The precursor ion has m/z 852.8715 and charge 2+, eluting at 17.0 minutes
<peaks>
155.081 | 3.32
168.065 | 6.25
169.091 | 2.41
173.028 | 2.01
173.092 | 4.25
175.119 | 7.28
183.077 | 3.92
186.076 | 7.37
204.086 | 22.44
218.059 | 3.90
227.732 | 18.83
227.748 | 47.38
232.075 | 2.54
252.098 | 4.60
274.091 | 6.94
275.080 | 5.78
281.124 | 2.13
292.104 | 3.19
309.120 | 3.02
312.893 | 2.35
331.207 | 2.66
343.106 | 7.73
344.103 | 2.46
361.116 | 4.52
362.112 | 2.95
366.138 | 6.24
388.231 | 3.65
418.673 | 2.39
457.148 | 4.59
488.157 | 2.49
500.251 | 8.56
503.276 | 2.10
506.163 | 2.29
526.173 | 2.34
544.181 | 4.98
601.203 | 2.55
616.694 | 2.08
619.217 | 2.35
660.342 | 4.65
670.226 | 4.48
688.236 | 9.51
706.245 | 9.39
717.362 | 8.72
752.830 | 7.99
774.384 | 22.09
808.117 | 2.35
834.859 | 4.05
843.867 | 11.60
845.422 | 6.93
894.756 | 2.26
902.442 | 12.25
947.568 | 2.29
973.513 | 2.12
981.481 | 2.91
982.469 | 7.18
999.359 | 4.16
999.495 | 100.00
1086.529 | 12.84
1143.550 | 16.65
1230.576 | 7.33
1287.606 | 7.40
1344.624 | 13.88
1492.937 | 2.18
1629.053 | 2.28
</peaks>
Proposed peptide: EAC(+57.02)GGSGSPGAGGGTNGGVR
Assignment confidence: confident
Other possibilities: n/a
Mods: carbamidomethylation on C3; Matched intensity: 65%; Bonds covered: 15 of 19; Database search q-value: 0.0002; Precursor neutral mass: 1703.728 Da; Order taken from the database: E1-A2, G14-N16, G18-V19
Annotation:
| m/z | ion |
|---|---|
| 155.081 | int. PG |
| 173.092 | a2+ |
| 175.119 | y1+ |
| 183.077 | b2-H2O+ |
| 218.059 | int. C(+57.02)G |
| 232.075 | int. AC(+57.02) |
| 275.080 | int. C(+57.02)GG |
| 331.207 | y3+ |
| 343.106 | b3-H2O+ |
| 361.116 | b3+ |
| 362.112 | int. C(+57.02)GGS |
| 388.231 | y4+ |
| 457.148 | b5-H2O+ |
| 500.251 | y12++ |
| 544.181 | b6-H2O+ |
| 601.203 | b7-H2O+ |
| 619.217 | b7+ |
| 660.342 | y7+ |
| 688.236 | b8-H2O+ |
| 706.245 | b8+ |
| 717.362 | y8+ |
| 752.830 | y18++ |
| 774.384 | y9+ |
| 843.867 | parent-H2O++ |
| 845.422 | y10+ |
| 902.442 | y11+ |
| 981.481 | y12-H2O+ |
| 982.469 | y12-NH3+ |
| 999.495 | y12+ |
| 1086.529 | y13+ |
| 1143.550 | y14+ |
| 1230.576 | y15+ |
| 1287.606 | y16+ |
| 1344.624 | y17+ |

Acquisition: Digestion protease: trypsin. Fragmented by HCD.